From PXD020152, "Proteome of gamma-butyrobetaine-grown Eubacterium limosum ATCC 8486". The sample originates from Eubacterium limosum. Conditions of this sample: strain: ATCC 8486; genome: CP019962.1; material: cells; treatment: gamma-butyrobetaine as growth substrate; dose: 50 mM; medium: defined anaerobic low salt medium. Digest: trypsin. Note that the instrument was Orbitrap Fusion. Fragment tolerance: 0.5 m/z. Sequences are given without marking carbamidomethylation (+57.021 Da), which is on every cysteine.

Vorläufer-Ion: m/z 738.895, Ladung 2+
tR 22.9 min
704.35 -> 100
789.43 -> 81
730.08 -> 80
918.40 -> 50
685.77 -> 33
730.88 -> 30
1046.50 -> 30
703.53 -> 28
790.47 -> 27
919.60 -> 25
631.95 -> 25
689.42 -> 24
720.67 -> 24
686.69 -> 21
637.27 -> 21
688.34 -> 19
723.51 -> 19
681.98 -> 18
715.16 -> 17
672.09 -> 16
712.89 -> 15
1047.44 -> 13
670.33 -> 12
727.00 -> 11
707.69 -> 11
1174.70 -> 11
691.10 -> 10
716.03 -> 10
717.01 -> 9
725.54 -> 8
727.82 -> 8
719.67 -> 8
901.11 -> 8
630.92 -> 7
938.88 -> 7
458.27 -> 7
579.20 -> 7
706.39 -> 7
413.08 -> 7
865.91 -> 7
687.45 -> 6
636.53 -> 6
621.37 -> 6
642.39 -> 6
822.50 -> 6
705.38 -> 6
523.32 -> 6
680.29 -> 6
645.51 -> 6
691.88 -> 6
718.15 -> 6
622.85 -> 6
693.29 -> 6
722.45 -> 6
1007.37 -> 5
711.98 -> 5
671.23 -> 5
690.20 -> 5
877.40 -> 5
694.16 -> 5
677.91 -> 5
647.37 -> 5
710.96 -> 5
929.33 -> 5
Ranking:
1. NTSQKEPAYIAVR (secure)
Molecular formula: C64H105N19O21
Matched intensity: 38%
Cleavages seen: 7 of 12
Source protein: Uncharacterized protein (B2M23_09160, A0AAC9QU81)
Taxon: Eubacterium limosum
Neutral mass: 1475.775 Da
Peak annotations: 413.08 b4-H2O, 458.27 y4, 621.37 y5, 670.33 b6-H2O, 681.98 y12++, 688.34 b6, 730.08 precursor-H2O++, 789.43 y7, 790.47 y7 13C, 918.40 y8, 919.60 y8 13C, 1046.50 y9, 1047.44 y9 13C, 1174.70 y10